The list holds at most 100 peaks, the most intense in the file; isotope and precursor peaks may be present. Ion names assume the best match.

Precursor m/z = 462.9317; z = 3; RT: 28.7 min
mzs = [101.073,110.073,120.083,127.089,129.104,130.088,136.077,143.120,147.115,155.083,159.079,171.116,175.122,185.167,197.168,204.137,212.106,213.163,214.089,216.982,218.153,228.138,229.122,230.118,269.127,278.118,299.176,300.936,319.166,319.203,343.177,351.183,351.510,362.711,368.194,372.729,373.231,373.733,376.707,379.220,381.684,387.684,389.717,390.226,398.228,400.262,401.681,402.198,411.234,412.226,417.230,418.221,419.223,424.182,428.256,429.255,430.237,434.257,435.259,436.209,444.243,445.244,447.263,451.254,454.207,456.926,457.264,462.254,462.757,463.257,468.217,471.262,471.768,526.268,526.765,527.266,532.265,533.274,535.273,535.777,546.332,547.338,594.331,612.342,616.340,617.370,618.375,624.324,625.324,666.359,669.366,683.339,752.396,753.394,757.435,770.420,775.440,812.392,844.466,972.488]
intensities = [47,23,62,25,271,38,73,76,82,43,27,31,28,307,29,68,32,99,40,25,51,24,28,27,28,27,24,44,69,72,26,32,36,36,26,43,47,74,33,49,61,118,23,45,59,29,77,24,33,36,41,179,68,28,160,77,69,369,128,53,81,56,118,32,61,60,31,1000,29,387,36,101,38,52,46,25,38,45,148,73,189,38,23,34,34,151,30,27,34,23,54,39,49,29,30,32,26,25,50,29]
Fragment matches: 147.115 -> y1 +K | 218.153 -> y2 +A | 319.203 -> y3 +T | 447.263 -> y4 +Q | 546.332 -> y5 +V | 617.370 -> y6 +A | 775.440 -> y8 +GT | 428.256 -> b4 | 612.342 -> b6 +PS | 669.366 -> b7 +G | 770.420 -> b8 +T | 129.104 -> y1-H2O | 130.088 -> y1-NH3 | 430.237 -> y4-NH3 | 757.435 -> y8-H2O | 379.220 -> y8-H2O++ | 844.466 -> y9-H2O | 471.262 -> y10-H2O++ | 411.234 -> b4-NH3 | 594.331 -> b6-H2O | 376.707 -> b8-H2O++ | 412.226 -> b9-H2O++ | 400.262 -> a4 | 456.926 -> parent-H2O+++ | 212.106 -> int. GTA-H2O | 230.118 -> int. GTA | 299.176 -> int. AVQ | 101.073 -> immonium Q | 429.255 -> b4 M+1 | 457.264 -> parent-H2O+++ M+1 | 471.768 -> y10-H2O++ M+1 | 547.338 -> y5 M+1 | 618.375 -> y6 M+1
Candidate: KIDAPSGTAVQTAK (0.99)
Mods: none
Calculated monoisotopic mass: 1385.7514 Da
Intensity explained: 29%
Backbone bonds with an ion: 9 of 13
Precursor neutral mass: 1385.773 Da

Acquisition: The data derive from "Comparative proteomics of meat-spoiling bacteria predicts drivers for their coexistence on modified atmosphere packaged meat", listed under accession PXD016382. Recorded for this sample: material: bacterial cells; medium: meat simulation medium; time: exponential growth phase. Digest: trypsin. Precursors were fragmented using HCD; instrument: Q Exactive HF-X.